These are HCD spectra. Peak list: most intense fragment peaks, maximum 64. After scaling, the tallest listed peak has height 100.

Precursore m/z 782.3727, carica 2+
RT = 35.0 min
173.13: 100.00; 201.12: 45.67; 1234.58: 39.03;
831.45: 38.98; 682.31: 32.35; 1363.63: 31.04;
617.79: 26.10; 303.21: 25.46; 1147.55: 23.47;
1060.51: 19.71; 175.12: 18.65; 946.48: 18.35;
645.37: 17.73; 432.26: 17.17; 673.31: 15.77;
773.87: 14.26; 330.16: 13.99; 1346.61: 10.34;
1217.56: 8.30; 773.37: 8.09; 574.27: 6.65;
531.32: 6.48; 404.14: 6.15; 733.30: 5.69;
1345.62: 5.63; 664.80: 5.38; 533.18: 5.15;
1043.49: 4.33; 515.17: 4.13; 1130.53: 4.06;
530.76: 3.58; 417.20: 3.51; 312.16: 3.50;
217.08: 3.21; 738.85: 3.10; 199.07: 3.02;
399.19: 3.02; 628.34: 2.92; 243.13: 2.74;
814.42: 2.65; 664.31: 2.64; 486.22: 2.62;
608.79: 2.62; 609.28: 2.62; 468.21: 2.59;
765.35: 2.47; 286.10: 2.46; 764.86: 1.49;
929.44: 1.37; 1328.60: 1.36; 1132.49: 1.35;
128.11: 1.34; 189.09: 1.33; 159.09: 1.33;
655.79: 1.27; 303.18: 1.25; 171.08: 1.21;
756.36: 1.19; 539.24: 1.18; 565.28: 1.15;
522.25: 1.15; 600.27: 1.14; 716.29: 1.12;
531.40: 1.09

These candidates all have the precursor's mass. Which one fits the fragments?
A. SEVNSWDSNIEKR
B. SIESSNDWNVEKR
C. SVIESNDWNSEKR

B, i.e. SIESSNDWNVEKR. Ion matches (b and y): 6 for A, 21 for B and 5 for C.

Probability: 0.99
Annotated peaks: 173.13 (a2+); 201.12 (b2+); 1234.58 (y10+); 831.45 (y6+); 682.31 (y11++); 1363.63 (y11+); 617.79 (y10++); 303.21 (y2+); 1147.55 (y9+); 1060.51 (y8+); 175.12 (y1+); 946.48 (y7+); 645.37 (y5+); 432.26 (y3+); 673.31 (y11-H2O++); 773.87 (parent-NH3++); 330.16 (b3+); 1346.61 (y11-NH3+); 1217.56 (y10-NH3+); 773.37 (parent-H2O++); 574.27 (y9++); 531.32 (y4+); 404.14 (int(SSND)); 733.30 (b7+); 1345.62 (y11-H2O+); 1043.49 (y8-NH3+); 1130.53 (y9-NH3+); 530.76 (y8++); 417.20 (b4+); 312.16 (b3-H2O+); 217.08 (int(ES)); 738.85 (y12++); 199.07 (int(ES-H2O)); 399.19 (b4-H2O+); 628.34 (y5-NH3+); 243.13 (int(IE)); 814.42 (y6-NH3+); 486.22 (b5-H2O+); 608.79 (y10-H2O++); 609.28 (y10-NH3++); 929.44 (y7-NH3+); 1132.49 (b10+); 189.09 (int(ES-CO)); 159.09 (immonium W); 565.28 (y9-H2O++); 522.25 (y8-NH3++); 600.27 (b6-H2O+)